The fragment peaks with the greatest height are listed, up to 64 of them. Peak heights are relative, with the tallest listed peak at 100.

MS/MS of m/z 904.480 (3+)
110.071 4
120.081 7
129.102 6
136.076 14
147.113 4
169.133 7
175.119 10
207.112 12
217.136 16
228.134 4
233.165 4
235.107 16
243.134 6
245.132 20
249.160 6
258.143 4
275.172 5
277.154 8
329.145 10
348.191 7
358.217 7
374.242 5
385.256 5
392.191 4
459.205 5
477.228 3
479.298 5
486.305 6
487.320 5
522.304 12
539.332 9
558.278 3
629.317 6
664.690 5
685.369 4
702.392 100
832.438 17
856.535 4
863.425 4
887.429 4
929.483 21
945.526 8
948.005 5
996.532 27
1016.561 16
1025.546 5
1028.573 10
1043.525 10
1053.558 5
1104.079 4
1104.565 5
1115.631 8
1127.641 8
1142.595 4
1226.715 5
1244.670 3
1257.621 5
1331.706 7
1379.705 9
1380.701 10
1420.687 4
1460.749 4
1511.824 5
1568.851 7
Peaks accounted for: immonium F (120.081), y1 (175.119), a2 (217.136), b2 (245.132), b3 (358.217), y3 (385.256), y4 (486.305), y7 (856.535), y18^2+ (948.005), y19^2+ (996.532), y9 (1028.573), y21^2+ (1053.558), y22^2+ (1104.079), b22-18^2+ (1104.565), y10 (1127.641), y11 (1226.715), y14 (1511.824), y15 (1568.851)
Candidate sequences:
#1 IMLFTGGPPTQGPGMVVGDELKTPIR	99%
Modified residues: none; Molecular formula: C121H199N31O35S2; Calculated monoisotopic mass: 2710.4186 Da; Intensity explained: 27%; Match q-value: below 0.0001; Protein's organism: Mus musculus; Measured neutral mass: 2710.418 Da; Residues the ladder does not order: I1-M2, P9-Q11, P13-M15, G18-D19, E20-K22, P24-I25
Looks chimeric with: AYLESEVAISEELVQK (2+, m/z 904.47): y1 (147.113), b2 (235.107), y2 (275.172), b3 (348.191), y3 (374.242), y7 (832.438), y8 (945.526), y9 (1016.561), y10 (1115.631), y11 (1244.670), y12 (1331.706), y13 (1460.749)

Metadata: In terms of species, the sample is from Mus musculus. Digestion enzyme: trypsin. Instrument and fragmentation method: Orbitrap Exploris 480, HCD.